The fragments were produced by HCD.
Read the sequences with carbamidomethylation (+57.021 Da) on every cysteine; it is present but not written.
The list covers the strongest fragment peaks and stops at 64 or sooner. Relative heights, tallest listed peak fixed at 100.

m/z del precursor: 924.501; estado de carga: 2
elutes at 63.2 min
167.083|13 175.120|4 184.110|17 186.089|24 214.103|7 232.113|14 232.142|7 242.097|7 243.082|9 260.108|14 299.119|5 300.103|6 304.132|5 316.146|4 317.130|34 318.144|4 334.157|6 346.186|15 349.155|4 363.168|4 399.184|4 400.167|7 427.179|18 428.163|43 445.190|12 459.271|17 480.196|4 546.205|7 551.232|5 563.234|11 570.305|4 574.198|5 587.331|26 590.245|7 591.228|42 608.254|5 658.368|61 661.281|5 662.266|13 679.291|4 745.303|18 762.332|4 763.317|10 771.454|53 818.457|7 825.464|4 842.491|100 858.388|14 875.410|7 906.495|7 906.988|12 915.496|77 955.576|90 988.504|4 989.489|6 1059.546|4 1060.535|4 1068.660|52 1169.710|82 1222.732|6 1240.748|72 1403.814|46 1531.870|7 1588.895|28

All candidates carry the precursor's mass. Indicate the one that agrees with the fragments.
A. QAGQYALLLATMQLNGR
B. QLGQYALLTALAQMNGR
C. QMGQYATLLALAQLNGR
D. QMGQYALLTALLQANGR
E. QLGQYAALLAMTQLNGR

Choice C (QMGQYATLLALAQLNGR).

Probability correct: 99%
Fragment annotation: y1 at 175.120, y2 at 232.142, y3 at 346.186, y4 at 459.271, y5 at 587.331, y6 at 658.368, y7 at 771.454, y8 at 842.491, y9 at 955.576, y10 at 1068.660, y11 at 1169.710, y12 at 1240.748, y13 at 1403.814, y14 at 1531.870, y15 at 1588.895, b2 at 260.108, b3 at 317.130, b4 at 445.190, b5 at 608.254, b6 at 679.291, y5-NH3 at 570.305, y8-NH3 at 825.464, y12-H2O at 1222.732, b2-H2O at 242.097, b2-NH3 at 243.082, b3-H2O at 299.119, b3-NH3 at 300.103, b4-H2O at 427.179, b4-NH3 at 428.163, b5-H2O at 590.245, b5-NH3 at 591.228, b6-H2O at 661.281, b6-NH3 at 662.266, b7-H2O at 762.332, b7-NH3 at 763.317, b8-H2O at 875.410, b9-H2O at 988.504, b9-NH3 at 989.489, b10-H2O at 1059.546, a2 at 232.113, p-H2O++ at 915.496, internal GQ at 186.089, internal GQY at 349.155, internal QYA at 363.168, internal MGQY at 480.196